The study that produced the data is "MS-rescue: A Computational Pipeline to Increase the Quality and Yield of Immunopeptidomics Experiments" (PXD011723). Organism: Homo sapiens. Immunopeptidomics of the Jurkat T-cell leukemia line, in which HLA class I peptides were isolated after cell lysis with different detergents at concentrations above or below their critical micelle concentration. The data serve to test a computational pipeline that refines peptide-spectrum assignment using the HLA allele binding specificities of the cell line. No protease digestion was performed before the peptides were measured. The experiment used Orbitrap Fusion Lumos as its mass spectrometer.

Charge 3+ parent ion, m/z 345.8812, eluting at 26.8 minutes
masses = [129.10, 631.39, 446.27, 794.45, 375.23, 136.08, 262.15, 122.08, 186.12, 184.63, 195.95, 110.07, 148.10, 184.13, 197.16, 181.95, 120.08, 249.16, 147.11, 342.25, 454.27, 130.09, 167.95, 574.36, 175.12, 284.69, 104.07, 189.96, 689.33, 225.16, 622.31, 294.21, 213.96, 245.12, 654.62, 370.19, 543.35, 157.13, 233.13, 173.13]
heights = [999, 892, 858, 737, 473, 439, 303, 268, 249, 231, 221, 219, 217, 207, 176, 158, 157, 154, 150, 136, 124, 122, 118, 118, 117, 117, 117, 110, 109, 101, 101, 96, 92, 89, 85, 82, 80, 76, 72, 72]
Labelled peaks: 136.08 = imm Y, 175.12 = y1, 186.12 = internal GK, 225.16 = b2-NH3, 245.12 = y2-NH3, 262.15 = y2, 375.23 = y3, 446.27 = y4, 454.27 = y8^2, 574.36 = y5, 631.39 = y6, 794.45 = y7
Best hit: KLYGKALSR
Confidence: 0.99
Chemical formula: C47H82N14O12
Error: -1.8 ppm
Backbone bonds with an ion: 8 of 8
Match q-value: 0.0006
Species: Homo sapiens
Observed mass: 1034.622 Da
Order taken from the database: none